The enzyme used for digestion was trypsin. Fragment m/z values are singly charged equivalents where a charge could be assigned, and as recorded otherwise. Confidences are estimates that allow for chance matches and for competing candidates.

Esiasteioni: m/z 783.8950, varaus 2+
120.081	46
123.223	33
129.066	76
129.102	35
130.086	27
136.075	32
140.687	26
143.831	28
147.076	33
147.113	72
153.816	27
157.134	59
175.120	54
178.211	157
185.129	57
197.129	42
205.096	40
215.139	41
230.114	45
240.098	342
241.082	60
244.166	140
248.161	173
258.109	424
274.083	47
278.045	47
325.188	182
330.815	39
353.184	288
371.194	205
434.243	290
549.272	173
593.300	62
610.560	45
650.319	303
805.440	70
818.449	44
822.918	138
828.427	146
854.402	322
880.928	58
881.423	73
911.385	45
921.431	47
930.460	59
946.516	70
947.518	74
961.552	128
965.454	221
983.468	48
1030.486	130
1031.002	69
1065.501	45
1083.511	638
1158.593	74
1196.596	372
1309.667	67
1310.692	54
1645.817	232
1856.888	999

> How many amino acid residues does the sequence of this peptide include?
Residue count: 13.

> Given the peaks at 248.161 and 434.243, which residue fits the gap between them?
The match is tryptophan (W): gap 186.082, residue mass 186.079.

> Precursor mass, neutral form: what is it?
1565.775 Da. Working: subtract the proton mass 1.00728 from the m/z, then multiply by 2.

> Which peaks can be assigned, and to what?
y1 147.113; y2 248.161; y3 434.243; y4 549.272; y5 650.319; y7 854.402; y9 1083.511; y10 1196.596; b2 258.109; b3 371.194; y1-18 129.102; y1-17 130.086; y9-18 1065.501; b2-18 240.098; b2-17 241.082; b3-18 353.184; a2 230.114; int LT-18 197.129; int GF 205.096; int LT 215.139; immonium F 120.081

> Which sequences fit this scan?
EQLLTQGFTN[Deamidated]WTK - secure, 99%

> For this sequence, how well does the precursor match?
Error +1.8 ppm vs. calculated m/z 783.8936.

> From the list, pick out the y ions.
y1, y2, y3, y4, y5, y7, y9 and y10.

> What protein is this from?
Chromatin-remodeling complex ATPase chain Iswi isoform X1 (LOC118263544, A0A9R0E964, Spodoptera frugiperda), residues 793 to 805 (not unique: other genes encoding it, 2).

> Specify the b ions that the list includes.
b2 and b3.